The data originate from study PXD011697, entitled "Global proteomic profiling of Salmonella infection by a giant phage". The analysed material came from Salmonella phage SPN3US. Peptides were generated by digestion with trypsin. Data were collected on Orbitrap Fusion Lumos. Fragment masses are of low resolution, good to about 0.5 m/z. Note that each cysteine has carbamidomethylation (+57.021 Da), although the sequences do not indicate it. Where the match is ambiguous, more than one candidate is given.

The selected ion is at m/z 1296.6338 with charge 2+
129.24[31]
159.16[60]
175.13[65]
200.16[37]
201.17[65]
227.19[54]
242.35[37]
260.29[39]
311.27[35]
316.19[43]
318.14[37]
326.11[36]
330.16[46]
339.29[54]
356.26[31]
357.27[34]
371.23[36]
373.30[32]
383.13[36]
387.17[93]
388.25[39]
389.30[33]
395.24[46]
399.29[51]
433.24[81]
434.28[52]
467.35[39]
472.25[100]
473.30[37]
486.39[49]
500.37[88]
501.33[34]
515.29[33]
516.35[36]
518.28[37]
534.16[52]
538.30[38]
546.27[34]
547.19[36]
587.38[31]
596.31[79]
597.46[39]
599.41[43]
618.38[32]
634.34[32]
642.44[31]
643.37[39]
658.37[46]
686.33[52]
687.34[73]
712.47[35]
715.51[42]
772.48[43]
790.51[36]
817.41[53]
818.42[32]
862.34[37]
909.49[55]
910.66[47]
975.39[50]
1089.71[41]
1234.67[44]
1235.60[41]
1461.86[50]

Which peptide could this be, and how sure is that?
* AEEGIWMTDVPEPEVGHNDLLIK: 99%

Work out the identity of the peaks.
159.16 (imm(W)), 201.17 (b(2)), 260.29 (y(2)), 330.16 (b(3)), 373.30 (y(3)), 387.17 (b(4)), 486.39 (y(4)), 500.37 (b(5)), 501.33 (b(5) 13C), 686.33 (b(6)), 715.51 (y(6)), 817.41 (b(7)), 818.42 (b(7) 13C), 909.49 (y(8)), 1234.67 (y(11)), 1235.60 (y(11) 13C)